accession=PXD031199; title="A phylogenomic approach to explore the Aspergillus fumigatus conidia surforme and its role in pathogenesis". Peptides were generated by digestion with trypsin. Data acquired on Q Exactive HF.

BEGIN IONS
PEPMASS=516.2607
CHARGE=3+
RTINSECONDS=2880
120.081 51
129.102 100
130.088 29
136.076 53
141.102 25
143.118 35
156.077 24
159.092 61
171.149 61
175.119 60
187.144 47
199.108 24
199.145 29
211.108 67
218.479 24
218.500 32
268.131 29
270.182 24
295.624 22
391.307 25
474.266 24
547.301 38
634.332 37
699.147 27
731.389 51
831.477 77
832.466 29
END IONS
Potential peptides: {"KFNPEEAPSGMLAR": "60%", "KFNPEEAPSGMIAR": "25%"}
Leucine and isoleucine cannot be told apart here.
Precursor neutral mass: 1545.760 Da
Identified fragments (top candidate):
175.119  y1
547.301  y5
634.332  y6
731.389  y7
120.081  F immonium